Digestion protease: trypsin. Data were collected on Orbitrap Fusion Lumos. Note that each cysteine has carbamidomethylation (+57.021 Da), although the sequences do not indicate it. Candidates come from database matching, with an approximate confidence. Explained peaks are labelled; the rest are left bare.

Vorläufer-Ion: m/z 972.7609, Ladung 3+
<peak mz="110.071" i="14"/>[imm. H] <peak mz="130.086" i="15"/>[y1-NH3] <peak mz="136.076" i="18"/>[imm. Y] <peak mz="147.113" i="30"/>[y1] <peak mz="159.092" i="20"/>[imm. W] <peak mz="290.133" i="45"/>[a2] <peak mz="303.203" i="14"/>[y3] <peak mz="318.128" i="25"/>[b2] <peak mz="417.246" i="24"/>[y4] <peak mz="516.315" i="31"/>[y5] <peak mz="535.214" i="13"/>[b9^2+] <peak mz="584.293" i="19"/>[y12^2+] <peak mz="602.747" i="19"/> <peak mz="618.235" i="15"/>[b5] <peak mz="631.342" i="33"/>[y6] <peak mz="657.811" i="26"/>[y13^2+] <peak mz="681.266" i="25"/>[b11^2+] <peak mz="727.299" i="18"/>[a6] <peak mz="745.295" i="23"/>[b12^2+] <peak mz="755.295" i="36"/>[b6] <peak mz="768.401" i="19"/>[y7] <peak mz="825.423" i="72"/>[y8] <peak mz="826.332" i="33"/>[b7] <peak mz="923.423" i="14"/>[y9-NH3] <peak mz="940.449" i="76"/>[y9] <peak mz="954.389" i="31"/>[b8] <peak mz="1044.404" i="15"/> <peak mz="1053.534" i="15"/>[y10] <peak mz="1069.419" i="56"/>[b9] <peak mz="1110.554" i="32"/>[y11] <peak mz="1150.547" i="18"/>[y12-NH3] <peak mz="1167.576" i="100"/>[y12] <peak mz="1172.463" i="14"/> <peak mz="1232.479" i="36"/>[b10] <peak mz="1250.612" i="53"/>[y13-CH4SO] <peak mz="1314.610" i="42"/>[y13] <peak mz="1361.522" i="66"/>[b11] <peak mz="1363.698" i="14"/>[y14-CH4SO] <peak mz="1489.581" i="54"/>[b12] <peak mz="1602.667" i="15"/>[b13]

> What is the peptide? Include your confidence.
MWDNAHAQDYEQIM[Oxidation]GGIDGHDVNGVK (confident)